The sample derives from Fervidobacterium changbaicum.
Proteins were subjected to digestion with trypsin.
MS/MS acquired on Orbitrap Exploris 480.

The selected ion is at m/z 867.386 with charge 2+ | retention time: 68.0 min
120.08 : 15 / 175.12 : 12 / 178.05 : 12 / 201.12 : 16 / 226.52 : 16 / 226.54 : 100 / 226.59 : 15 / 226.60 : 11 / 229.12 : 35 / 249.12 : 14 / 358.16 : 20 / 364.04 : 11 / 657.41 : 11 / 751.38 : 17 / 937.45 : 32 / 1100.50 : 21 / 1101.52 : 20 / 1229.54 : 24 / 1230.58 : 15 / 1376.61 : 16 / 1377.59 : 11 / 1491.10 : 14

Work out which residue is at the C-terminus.
Arginine, symbol R.

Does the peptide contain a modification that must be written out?
Nope.

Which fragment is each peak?
y1 +R at 175.12, y6 at 751.38, y8 +AD at 937.45, y9 +Y at 1100.50, y10 +E at 1229.54, y11 +F at 1376.61, b2 +VE at 229.12, b3 +E at 358.16, a2 at 201.12, int TF at 249.12, Imm-F at 120.08

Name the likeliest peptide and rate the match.
VEEFEYADTFEQAR, near certain

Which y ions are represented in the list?
y1, y6, y8, y9, y10 and y11.